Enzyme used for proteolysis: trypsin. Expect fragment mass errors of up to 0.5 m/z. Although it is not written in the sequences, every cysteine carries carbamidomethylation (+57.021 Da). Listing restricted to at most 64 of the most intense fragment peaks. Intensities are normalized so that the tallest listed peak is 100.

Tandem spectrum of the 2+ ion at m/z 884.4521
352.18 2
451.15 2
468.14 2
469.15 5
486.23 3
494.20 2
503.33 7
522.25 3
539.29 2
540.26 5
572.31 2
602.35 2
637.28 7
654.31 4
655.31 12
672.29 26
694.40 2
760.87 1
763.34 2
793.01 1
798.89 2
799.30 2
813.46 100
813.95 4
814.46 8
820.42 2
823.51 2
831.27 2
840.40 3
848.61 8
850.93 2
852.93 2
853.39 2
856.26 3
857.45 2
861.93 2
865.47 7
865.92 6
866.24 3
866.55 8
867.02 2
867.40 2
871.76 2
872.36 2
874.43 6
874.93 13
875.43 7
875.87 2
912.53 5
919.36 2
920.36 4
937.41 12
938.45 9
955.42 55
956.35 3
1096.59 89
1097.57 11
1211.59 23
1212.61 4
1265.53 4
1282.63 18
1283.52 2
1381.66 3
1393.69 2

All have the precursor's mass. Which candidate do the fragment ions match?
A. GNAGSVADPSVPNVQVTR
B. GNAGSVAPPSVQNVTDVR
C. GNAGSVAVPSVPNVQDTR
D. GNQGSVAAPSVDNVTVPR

(A)

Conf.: 0.99
Matched peaks: b6-NH3 469.15; y4 503.33; b7-H2O 539.29; b7-NH3 540.26; y5 602.35; b8-H2O 654.31; b8-NH3 655.31; b8 672.29; y15²⁺ 763.34; y16²⁺ 798.89; y7 813.46; p-H2O²⁺ 875.43; y8 912.53; b11-H2O 937.41; b11 955.42; b11 isotope 956.35; y10 1096.59; y10 isotope 1097.57; y11 1211.59; y11 isotope 1212.61; b14 1265.53; y12 1282.63; y12 isotope 1283.52; y13 1381.66; b15 1393.69